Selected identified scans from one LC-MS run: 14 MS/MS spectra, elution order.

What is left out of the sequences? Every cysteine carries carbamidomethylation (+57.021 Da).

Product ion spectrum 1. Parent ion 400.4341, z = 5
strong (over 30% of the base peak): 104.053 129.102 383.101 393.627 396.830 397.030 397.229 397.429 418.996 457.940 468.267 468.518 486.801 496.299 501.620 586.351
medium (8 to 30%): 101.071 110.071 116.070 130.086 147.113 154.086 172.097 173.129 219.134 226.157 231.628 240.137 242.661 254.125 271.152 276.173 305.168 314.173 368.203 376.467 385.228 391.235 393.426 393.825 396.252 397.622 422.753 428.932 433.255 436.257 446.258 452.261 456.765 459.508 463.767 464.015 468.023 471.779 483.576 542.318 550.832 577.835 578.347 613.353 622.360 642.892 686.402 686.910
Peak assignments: y1 = 147.113 | y7^2 = 422.753 | y8^2 = 486.801 | y9^2 = 550.832 | y10^2 = 586.351 | y10^3 = 391.235 | y11^2 = 642.892 | y11^3 = 428.932 | y12^2 = 686.402 | y12^3 = 457.940 | y13^3 = 501.620 | b2 = 271.152 | b3 = 368.203 | b4 = 496.299 | b5^2 = 314.173 | b10^2 = 577.835 | y1-H2O = 129.102 | y1-NH3 = 130.086 | y9-NH3^2 = 542.318 | b2-NH3 = 254.125 | b4-NH3^2 = 240.137 | b5-H2O^2 = 305.168 | p-H2O^5 = 396.830 | p-NH3^5 = 397.030 | int(PK) = 226.157 | Imm-Q = 101.071 | Imm-M = 104.053 | p-NH3^5+i = 397.229 | p-NH3^5+2i = 397.429 | y12^2+i = 686.910
Rank 1: NRPKMSLAQKKDRVAQK [high, 99%]

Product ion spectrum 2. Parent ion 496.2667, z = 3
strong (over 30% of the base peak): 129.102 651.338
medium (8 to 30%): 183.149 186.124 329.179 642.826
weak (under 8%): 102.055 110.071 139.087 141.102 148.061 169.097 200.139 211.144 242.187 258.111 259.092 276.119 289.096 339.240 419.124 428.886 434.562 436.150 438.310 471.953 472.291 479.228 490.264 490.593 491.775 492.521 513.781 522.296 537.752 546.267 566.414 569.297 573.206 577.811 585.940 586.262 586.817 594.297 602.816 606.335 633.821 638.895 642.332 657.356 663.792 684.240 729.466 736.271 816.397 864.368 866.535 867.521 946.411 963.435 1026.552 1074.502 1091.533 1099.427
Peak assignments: y1 = 148.061 | y2 = 276.119 | y3 = 436.150 | y4 = 573.206 | y5 = 736.271 | y6 = 864.368 | y7 = 963.435 | y8 = 1091.533 | y8^2 = 546.267 | y9^2 = 602.816 | y10^2 = 651.338 | y10^3 = 434.562 | b2 = 186.124 | b10^2 = 606.335 | y2-H2O = 258.111 | y2-NH3 = 259.092 | y3-NH3 = 419.124 | y7-NH3 = 946.411 | y8-NH3 = 1074.502 | y8-NH3^2 = 537.752 | y9-NH3^2 = 594.297 | y10-H2O^2 = 642.332 | y10-NH3^2 = 642.826 | b2-NH3 = 169.097 | p-H2O^3 = 490.264 | p-NH3^3 = 490.593 | int(PL-CO) = 183.149 | int(PL) = 211.144 | int(LK) = 242.187 | int(CQ) = 289.096 | int(KPL) = 339.240 | int(PLKV) = 438.310 | int(PLKVKY) = 729.466 | Imm-E = 102.055 | Imm-H = 110.071
Rank 1: GKPLKVKYHCQE [high, 99%]

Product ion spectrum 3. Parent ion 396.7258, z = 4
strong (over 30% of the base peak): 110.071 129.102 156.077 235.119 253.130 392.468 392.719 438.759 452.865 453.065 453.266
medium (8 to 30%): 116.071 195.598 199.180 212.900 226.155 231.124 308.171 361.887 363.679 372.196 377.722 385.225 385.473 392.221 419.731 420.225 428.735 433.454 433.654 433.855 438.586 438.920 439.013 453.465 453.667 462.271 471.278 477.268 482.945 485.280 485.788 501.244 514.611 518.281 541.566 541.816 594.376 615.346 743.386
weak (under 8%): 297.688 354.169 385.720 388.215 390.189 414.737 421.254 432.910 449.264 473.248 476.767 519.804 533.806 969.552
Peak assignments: y1 = 156.077 | y2 = 253.130 | y3 = 390.189 | y3^2 = 195.598 | y4 = 518.281 | y5 = 615.346 | y5^2 = 308.171 | y7^2 = 421.254 | y9^3 = 361.887 | b3 = 372.196 | b4 = 501.244 | b6 = 743.386 | b7^2 = 428.735 | b8 = 969.552 | b8^2 = 485.280 | b9^2 = 533.806 | y2-H2O = 235.119 | b6-NH3^2 = 363.679 | b7-H2O^2 = 419.731 | b7-NH3^2 = 420.225 | b8-NH3^2 = 476.767 | a4 = 473.248 | p-H2O^4 = 392.221 | p-NH3^4 = 392.468 | Imm-H = 110.071 | p-NH3^4+i = 392.719 | b8-NH3^2+i = 477.268
Rank 1: TRNENKLLPKHPH [high, 99%]

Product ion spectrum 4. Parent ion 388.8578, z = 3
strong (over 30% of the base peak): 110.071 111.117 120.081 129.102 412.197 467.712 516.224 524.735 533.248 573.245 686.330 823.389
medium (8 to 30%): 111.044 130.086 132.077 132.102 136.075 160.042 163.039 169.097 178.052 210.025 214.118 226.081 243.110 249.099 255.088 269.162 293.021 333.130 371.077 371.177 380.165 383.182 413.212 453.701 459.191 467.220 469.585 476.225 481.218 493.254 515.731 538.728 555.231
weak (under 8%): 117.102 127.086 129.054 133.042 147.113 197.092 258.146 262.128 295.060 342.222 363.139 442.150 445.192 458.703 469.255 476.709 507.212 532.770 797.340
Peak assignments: y1 = 132.102 | y2 = 269.162 | y4 = 413.212 | y5 = 573.245 | y6 = 686.330 | y7 = 823.389 | y7^2 = 412.197 | y8^2 = 476.225 | y9^2 = 533.248 | b2 = 214.118 | y5-H2O = 555.231 | y8-H2O^2 = 467.220 | y8-NH3^2 = 467.712 | y9-NH3^2 = 524.735 | b2-NH3 = 197.092 | p-NH3^3 = 383.182 | int(NQ) = 243.110 | int(NQH) = 380.165 | int(CGSH) = 442.150 | int(NQHL) = 493.254 | Imm-H = 110.071 | Imm-C(cam) = 133.042
Rank 1: VNQHLCGSHL [high, 99%]

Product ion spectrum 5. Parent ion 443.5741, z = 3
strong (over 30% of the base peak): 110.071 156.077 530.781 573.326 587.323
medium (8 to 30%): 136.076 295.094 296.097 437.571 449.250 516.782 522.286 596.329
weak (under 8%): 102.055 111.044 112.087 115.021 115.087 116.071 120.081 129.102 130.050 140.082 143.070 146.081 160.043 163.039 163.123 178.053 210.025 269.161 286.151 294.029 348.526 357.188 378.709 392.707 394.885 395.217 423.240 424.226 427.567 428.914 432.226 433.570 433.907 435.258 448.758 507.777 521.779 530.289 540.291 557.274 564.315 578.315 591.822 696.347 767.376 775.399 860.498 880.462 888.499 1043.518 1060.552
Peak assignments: y1 = 156.077 | y2 = 269.161 | y3 = 432.226 | y9^2 = 522.286 | y9^3 = 348.526 | b1 = 130.050 | b2 = 286.151 | b5 = 557.274 | b6^2 = 357.188 | b7^2 = 392.707 | b8^2 = 449.250 | b9 = 1060.552 | b9^2 = 530.781 | b10^2 = 587.323 | y10-NH3^2 = 591.822 | b6-NH3 = 696.347 | b7-NH3 = 767.376 | b8-NH3 = 880.462 | b9-H2O^2 = 521.779 | b10-H2O^2 = 578.315 | a1 = 102.055 | p-H2O^3 = 437.571 | Imm-H = 110.071 | Imm-R-NH3 = 112.087 | Imm-Y = 136.076
Rank 1: [Acetyl]-SRPSSRAIYLH [high, 99%]

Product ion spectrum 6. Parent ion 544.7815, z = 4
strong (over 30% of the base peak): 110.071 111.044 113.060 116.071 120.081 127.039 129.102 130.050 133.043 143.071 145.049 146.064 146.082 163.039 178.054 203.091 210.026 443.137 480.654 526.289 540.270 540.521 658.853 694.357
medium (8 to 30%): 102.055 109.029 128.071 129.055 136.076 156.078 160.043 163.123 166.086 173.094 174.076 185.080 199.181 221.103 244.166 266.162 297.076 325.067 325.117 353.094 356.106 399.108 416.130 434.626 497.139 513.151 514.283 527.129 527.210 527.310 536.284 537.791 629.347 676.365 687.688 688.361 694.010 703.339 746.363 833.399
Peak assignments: y1 = 116.071 | y2 = 244.166 | y5 = 629.347 | b6 = 746.363 | b7 = 833.399 | b9^2 = 537.791 | b11^2 = 658.853 | b17^3 = 687.688 | p-NH3^4 = 540.521 | Imm-E = 102.055 | Imm-H = 110.071 | Imm-F = 120.081 | Imm-C(cam) = 133.043
Rank 1: LRQCSTSKLLEACTFHKP [fairly high, 90%]

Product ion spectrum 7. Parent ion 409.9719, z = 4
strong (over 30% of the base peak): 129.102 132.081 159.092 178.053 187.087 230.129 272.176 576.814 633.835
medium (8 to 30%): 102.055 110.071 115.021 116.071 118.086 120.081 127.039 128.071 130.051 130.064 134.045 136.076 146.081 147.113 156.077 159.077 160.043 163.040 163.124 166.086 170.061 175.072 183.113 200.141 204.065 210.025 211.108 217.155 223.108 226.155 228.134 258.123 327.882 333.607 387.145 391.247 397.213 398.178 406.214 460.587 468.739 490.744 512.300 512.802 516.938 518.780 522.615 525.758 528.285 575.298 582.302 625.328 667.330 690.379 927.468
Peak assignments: y1 = 118.086 | y2 = 217.155 | y8 = 927.468 | y9^2 = 528.285 | y10^2 = 576.814 | y11^2 = 633.835 | y12^2 = 690.379 | y12^3 = 460.587 | y13^3 = 522.615 | b2 = 258.123 | b5 = 582.302 | y11-NH3^2 = 625.328 | a2 = 230.129 | Imm-E = 102.055 | Imm-H = 110.071 | Imm-W = 159.092
Rank 1: AWINPKEGCKVHVV [high, 99%]

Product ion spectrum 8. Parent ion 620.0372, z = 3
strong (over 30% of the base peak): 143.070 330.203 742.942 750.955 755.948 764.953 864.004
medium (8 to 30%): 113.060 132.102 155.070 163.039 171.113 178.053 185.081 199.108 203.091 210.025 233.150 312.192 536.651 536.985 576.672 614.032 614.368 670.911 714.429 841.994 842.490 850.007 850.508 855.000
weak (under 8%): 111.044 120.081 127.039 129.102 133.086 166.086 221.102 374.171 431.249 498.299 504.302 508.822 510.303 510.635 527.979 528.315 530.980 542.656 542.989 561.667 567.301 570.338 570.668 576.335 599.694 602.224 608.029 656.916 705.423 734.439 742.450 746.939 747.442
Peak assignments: y1 = 132.102 | y2 = 233.150 | y3 = 330.203 | y4 = 431.249 | b8^2 = 508.822 | b11^2 = 670.911 | b12^2 = 714.429 | b13^2 = 764.953 | b15^2 = 864.004 | y3-H2O = 312.192 | b12-H2O^2 = 705.423 | b13-H2O^2 = 755.948 | b15-H2O^2 = 855.000 | p-H2O^3 = 614.032 | int(TP-CO) = 171.113 | int(TP) = 199.108 | p-H2O^3+i = 614.368
Rank 1: IVRYTRKVPQVSTPTL [fairly high, 90%]

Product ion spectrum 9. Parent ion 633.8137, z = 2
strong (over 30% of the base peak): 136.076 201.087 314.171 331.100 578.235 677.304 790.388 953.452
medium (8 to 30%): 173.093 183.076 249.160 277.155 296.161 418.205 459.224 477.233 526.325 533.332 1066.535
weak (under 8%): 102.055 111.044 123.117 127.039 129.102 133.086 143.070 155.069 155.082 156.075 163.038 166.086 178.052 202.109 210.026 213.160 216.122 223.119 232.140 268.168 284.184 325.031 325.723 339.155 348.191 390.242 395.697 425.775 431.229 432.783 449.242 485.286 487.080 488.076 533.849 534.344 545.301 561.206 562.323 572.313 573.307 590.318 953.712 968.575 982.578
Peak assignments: y2 = 232.140 | y4 = 418.205 | y5 = 578.235 | y6 = 677.304 | y6^2 = 339.155 | y7 = 790.388 | y7^2 = 395.697 | y8 = 953.452 | y9 = 1066.535 | b2 = 201.087 | b3 = 314.171 | b4 = 477.233 | b5 = 590.318 | y5-NH3 = 561.206 | b2-H2O = 183.076 | b3-H2O = 296.161 | b4-H2O = 459.224 | b5-H2O = 572.313 | a1 = 102.055 | a2 = 173.093 | a4 = 449.242 | a5 = 562.323 | int(LV) = 213.160 | int(LY-CO) = 249.160 | int(LY) = 277.155 | int(ALY) = 348.191 | int(LYL) = 390.242 | Imm-Y = 136.076
Rank 1: EALYLVCGERG [high, 99%]

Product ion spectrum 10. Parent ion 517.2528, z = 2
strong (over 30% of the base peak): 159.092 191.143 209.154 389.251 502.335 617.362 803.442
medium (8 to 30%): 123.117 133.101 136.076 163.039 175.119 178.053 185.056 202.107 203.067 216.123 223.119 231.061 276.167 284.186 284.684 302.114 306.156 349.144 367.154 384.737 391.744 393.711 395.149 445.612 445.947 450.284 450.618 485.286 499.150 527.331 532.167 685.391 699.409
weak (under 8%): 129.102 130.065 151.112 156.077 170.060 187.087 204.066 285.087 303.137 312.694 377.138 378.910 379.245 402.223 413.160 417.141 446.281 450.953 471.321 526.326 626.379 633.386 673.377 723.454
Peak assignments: y1 = 175.119 | y2 = 276.167 | y3 = 389.251 | y4 = 502.335 | y5 = 617.362 | y6 = 803.442 | y6^2 = 402.223 | b2 = 231.061 | b3 = 417.141 | b4 = 532.167 | y6-NH3^2 = 393.711 | a2 = 203.067 | int(DW) = 302.114 | Imm-W = 159.092
Rank 1: DDWDLITR [high, 99%]

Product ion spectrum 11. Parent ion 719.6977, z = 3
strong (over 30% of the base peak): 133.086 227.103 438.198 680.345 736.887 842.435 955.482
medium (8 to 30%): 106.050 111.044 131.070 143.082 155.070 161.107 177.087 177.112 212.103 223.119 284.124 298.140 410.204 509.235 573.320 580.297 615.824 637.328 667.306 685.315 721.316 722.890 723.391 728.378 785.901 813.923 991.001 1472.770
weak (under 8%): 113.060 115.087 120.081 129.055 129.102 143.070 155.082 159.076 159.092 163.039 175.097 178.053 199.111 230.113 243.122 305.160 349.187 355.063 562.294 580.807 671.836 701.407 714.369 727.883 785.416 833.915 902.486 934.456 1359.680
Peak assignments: y1 = 106.050 | y2 = 177.087 | y8 = 685.315 | b7 = 902.486 | b10^2 = 615.824 | b11 = 1359.680 | b11^2 = 680.345 | b12 = 1472.770 | b12^2 = 736.887 | b13^2 = 785.416 | b14^2 = 813.923 | b15^2 = 842.435 | b17^2 = 955.482 | b18^2 = 991.001 | y2-H2O = 159.076 | y3-H2O = 230.113 | y8-H2O = 667.306 | b11-NH3^2 = 671.836 | b12-H2O^2 = 727.883 | b12-NH3^2 = 728.378 | b15-NH3^2 = 833.915 | int(AA-CO) = 115.087 | int(AA) = 143.082 | int(PG) = 155.082 | int(PGG) = 212.103 | int(PE) = 227.103 | int(GPE) = 284.124 | int(PEA) = 298.140 | int(PGGPE) = 438.198 | int(PGGPEA) = 509.235 | Imm-F = 120.081 | Imm-W = 159.092
Rank 1: KRQFVNEWAAEIPGGPEAAS [high, 99%]

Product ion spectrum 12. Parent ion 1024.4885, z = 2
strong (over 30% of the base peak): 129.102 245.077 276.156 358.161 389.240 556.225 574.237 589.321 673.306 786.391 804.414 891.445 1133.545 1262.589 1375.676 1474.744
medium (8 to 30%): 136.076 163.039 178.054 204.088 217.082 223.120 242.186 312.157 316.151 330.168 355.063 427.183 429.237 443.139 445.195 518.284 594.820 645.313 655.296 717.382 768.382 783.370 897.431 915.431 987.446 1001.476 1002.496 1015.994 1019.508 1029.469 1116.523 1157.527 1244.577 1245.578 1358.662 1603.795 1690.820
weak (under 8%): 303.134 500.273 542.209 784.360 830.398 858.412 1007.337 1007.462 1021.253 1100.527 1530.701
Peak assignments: y2 = 276.156 | y3 = 389.240 | y4 = 518.284 | y5 = 589.321 | y6 = 717.382 | y7 = 804.414 | y8 = 891.445 | y9 = 1019.508 | y10 = 1133.545 | y11 = 1262.589 | y12 = 1375.676 | y13 = 1474.744 | y14 = 1603.795 | y15 = 1690.820 | b2 = 245.077 | b3 = 358.161 | b4 = 445.195 | b5 = 574.237 | b6 = 673.306 | b7 = 786.391 | b8 = 915.431 | b9 = 1029.469 | b10 = 1157.527 | b11 = 1244.577 | b14 = 1530.701 | y4-H2O = 500.273 | y10-NH3 = 1116.523 | b4-H2O = 427.183 | b5-H2O = 556.225 | b6-H2O = 655.296 | b7-H2O = 768.382 | b8-H2O = 897.431 | a2 = 217.082 | a3 = 330.168 | a6 = 645.313 | a9 = 1001.476 | int(LK) = 242.186 | int(SEV) = 316.151 | int(LSEV) = 429.237 | b11+i = 1245.578
Rank 1: DELSEVLENQSSQAELKE [high, 99%]

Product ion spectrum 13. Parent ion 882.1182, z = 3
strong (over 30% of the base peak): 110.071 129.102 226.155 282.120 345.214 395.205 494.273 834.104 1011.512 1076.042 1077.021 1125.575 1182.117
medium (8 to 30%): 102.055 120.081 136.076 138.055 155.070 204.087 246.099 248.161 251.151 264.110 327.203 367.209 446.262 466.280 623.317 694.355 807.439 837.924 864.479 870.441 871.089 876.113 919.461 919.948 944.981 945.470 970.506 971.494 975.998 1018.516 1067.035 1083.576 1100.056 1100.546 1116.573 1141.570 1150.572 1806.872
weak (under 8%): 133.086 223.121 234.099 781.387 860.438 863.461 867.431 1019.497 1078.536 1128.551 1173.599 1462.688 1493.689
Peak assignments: y2 = 248.161 | y3 = 345.214 | y4 = 446.262 | y9 = 1116.573 | y12 = 1462.688 | y13^2 = 781.387 | y14^2 = 837.924 | y15^2 = 919.461 | y16^2 = 975.998 | y17^2 = 1011.512 | y18^2 = 1076.042 | y19^2 = 1125.575 | y20^2 = 1182.117 | y21^3 = 834.104 | b3 = 282.120 | b4 = 395.205 | b5 = 494.273 | b6 = 623.317 | b7 = 694.355 | b8 = 807.439 | b9 = 970.506 | b10 = 1083.576 | b17^2 = 944.981 | b18^2 = 1018.516 | b19^2 = 1100.056 | b20^2 = 1150.572 | y1-H2O = 102.055 | y3-H2O = 327.203 | y18-H2O^2 = 1067.035 | y20-NH3^2 = 1173.599 | b3-H2O = 264.110 | b20-H2O^2 = 1141.570 | a4 = 367.209 | a5 = 466.280 | p-H2O^3 = 876.113 | int(PK) = 226.155 | int(HL) = 251.151 | Imm-H = 110.071 | Imm-F = 120.081 | Imm-Y = 136.076
Rank 1: GSHLVEALYLVCGERGFFYTPKT [high, 99%]

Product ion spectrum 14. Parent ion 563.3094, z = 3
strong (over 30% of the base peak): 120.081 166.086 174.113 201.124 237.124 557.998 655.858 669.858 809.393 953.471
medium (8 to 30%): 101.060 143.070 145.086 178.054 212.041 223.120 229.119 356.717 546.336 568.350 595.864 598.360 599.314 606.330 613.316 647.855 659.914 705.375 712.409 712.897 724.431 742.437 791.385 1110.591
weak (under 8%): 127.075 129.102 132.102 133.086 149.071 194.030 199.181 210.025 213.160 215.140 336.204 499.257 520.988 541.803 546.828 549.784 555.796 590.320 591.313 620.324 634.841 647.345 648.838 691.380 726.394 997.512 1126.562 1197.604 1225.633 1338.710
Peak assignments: y1 = 166.086 | y2 = 237.124 | b2 = 229.119 | b10 = 1126.562 | b11 = 1225.633 | b11^2 = 613.316 | b12 = 1338.710 | b12^2 = 669.858 | b13^2 = 726.394 | a2 = 201.124 | Imm-F = 120.081
Rank 1: DLGEEHFKGLVLIAF [fairly high, 90%]

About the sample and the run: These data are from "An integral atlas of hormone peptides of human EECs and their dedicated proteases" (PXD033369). The sample was prepared from Homo sapiens. Lysates: urea lysis, methanol/chloroform peptide extraction; supernatants acidified. Reduction/alkylation, Oasis HLB SPE. Nano-LC C18 (Poroshell 50 cm), 95 min gradient, Orbitrap Exploris 480 DDA, stepped HCD. The sample: genotype: CPE knockout. Peptides analyzed as is, no protease digest. Source instrument: Orbitrap Exploris 480.